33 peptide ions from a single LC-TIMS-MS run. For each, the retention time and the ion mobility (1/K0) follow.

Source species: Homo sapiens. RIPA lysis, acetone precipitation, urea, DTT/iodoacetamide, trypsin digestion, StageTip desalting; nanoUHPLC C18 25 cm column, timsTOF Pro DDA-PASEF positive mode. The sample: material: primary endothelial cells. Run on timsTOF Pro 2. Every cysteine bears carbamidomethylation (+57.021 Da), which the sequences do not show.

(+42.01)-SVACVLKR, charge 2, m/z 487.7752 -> 1/K0 0.849, RT 22.3 min
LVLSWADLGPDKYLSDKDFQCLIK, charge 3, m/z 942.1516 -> 1/K0 1.161, RT 58.2 min
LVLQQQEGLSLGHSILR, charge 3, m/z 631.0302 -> 1/K0 0.939, RT 40.1 min
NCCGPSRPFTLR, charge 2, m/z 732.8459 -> 1/K0 1.011, RT 16.3 min
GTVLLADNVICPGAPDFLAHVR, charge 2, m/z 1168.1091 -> 1/K0 1.324, RT 54.8 min
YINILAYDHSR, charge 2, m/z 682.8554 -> 1/K0 1.028, RT 29.4 min
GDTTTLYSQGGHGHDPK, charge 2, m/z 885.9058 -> 1/K0 1.149, RT 8.1 min
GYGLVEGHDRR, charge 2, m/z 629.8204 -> 1/K0 0.944, RT 8.6 min
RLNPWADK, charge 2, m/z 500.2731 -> 1/K0 0.848, RT 12.9 min
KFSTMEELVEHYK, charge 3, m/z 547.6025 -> 1/K0 0.841, RT 30.2 min
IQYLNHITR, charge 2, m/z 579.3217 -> 1/K0 0.907, RT 16.3 min
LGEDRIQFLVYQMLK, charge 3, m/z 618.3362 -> 1/K0 0.839, RT 58.8 min
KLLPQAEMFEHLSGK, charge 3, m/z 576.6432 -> 1/K0 0.865, RT 33.3 min
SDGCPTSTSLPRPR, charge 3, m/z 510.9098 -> 1/K0 0.796, RT 12.2 min
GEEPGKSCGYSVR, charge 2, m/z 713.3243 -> 1/K0 0.971, RT 8.0 min
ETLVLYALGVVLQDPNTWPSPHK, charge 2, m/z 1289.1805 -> 1/K0 1.488, RT 62.5 min
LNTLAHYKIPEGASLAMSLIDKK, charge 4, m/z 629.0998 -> 1/K0 0.943, RT 47.1 min
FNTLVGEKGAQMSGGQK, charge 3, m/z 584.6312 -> 1/K0 0.857, RT 25.7 min
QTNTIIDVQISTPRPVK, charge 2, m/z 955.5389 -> 1/K0 1.221, RT 34.3 min
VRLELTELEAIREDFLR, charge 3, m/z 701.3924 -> 1/K0 0.956, RT 56.2 min
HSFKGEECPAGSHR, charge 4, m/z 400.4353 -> 1/K0 0.739, RT 6.0 min
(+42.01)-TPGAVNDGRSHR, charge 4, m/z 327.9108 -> 1/K0 0.707, RT 2.6 min
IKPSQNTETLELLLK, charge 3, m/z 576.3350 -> 1/K0 0.792, RT 39.9 min
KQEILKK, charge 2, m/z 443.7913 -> 1/K0 0.807, RT 5.5 min
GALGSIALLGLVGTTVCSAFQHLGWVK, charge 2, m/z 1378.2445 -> 1/K0 1.515, RT 64.3 min
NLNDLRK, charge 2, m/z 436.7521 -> 1/K0 0.783, RT 7.9 min
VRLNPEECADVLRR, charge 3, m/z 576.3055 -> 1/K0 0.858, RT 20.8 min
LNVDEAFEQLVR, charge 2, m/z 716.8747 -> 1/K0 0.959, RT 53.5 min
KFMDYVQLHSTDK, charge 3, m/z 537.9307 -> 1/K0 0.800, RT 22.0 min
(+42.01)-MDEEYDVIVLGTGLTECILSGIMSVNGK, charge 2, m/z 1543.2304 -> 1/K0 1.476, RT 64.6 min
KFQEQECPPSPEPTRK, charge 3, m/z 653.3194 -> 1/K0 0.861, RT 9.4 min
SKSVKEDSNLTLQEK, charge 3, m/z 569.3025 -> 1/K0 0.845, RT 9.5 min
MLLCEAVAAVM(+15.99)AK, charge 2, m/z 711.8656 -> 1/K0 1.030, RT 36.7 min